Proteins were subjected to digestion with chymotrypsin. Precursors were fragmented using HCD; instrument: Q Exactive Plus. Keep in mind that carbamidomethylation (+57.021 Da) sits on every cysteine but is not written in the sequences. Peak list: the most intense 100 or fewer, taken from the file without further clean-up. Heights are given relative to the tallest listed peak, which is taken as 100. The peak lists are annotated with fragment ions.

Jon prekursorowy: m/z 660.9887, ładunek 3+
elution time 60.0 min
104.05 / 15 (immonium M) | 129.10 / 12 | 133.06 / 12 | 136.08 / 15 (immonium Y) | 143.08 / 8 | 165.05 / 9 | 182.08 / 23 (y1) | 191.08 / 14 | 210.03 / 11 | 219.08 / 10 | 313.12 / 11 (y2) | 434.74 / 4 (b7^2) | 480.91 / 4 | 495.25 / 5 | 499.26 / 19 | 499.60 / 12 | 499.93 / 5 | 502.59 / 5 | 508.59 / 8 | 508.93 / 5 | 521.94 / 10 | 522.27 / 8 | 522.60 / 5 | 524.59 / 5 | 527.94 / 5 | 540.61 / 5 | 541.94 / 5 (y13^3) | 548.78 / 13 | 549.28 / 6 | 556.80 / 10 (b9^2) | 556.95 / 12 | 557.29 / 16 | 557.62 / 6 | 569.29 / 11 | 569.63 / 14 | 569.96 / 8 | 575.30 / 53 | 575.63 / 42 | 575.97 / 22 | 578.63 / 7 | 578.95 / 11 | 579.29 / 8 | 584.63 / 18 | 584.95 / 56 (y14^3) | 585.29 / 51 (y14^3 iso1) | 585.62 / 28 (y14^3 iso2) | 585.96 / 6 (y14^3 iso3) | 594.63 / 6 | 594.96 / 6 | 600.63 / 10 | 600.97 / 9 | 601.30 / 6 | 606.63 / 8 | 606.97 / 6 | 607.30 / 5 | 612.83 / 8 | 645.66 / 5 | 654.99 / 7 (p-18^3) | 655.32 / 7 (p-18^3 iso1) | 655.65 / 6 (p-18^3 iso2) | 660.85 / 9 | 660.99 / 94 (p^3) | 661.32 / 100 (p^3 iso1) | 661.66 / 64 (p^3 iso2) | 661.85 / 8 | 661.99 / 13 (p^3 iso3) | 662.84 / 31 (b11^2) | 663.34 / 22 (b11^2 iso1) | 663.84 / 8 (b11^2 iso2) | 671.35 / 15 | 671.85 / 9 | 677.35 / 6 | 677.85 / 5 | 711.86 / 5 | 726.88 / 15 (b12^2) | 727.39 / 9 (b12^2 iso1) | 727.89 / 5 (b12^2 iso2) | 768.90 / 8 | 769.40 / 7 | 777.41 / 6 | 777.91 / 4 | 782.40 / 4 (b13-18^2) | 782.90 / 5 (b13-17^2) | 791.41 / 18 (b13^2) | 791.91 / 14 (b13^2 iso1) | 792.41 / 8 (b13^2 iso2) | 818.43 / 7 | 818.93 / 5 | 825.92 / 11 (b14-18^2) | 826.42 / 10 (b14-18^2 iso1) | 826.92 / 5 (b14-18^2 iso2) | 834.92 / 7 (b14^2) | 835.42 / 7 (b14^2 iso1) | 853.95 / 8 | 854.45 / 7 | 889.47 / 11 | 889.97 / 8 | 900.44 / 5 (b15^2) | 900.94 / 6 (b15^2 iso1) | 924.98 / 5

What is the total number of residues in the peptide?
Length: 16 residues.

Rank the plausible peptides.
1. LDERTPRLMPDKESMY (99%)